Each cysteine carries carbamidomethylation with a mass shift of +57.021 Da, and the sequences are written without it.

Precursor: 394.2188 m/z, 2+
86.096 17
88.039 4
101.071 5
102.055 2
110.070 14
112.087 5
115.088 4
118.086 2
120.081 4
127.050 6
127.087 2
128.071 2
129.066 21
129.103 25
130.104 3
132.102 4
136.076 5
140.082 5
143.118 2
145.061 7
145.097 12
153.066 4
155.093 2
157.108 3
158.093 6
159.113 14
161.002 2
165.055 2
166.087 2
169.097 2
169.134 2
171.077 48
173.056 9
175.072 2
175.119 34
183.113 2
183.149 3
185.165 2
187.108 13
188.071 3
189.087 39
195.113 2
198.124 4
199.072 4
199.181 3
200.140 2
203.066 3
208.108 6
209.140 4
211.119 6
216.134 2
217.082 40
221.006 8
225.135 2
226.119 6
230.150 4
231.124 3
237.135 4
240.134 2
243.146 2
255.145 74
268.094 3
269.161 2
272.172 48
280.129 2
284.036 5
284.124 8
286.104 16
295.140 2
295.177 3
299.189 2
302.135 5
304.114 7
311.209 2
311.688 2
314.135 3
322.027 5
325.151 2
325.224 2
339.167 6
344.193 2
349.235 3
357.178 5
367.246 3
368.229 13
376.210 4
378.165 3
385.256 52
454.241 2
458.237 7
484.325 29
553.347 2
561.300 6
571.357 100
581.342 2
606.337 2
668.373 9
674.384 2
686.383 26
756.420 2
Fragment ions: y1 (175.12) | y2 (272.17) | y3 (385.26) | y4 (484.33) | y5 (571.36) | y6 (686.38) | b2 (217.08) | b3 (304.11) | y1-H2O (157.11) | y1-NH3 (158.09) | y2-NH3 (255.15) | y3-H2O (367.25) | y3-NH3 (368.23) | y5-H2O (553.35) | y6-H2O (668.37) | b2-H2O (199.07) | b3-H2O (286.10) | a2 (189.09) | int. SV-CO (159.11) | int. SV-H2O (169.10) | int. DS-CO (175.07) | int. SV (187.11) | int. DS (203.07) | int. DSV-H2O (284.12) | int. DSV (302.14) | imm(L/I) (86.10) | imm(D) (88.04) | imm(R-NH3) (112.09)
Putative peptide: TDSVLPR
Reliability: 0.99
Modifications: none; Chemical formula: C33H58N10O12; Matched intensity: 63%; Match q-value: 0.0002; Protein match: Small ribosomal subunit protein eS6 (rps-6, Q9NEN6); Species: Caenorhabditis elegans; Observed mass: 786.423 Da; Order taken from the database: none

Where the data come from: Sample from Caenorhabditis elegans. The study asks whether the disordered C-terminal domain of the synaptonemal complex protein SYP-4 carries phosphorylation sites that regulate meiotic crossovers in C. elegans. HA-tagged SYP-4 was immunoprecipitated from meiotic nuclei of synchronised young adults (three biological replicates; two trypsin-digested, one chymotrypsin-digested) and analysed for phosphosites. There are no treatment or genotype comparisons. Conditions of this sample: strain: syp-4::ha(ie29); gfp::cosa-1(meIs8); genotype: HA-tagged SYP-4, GFP-tagged COSA-1; material: meiotic nuclei from germline; time: young adult (48 hours after L1); medium: peptone-enriched nematode growth medium with E. coli OP50; treatment: bait: anti-HA antibody (SYP-4::HA); extract: anti-HA immunoprecipitation, in-gel digestion. For digestion, chymotrypsin was used.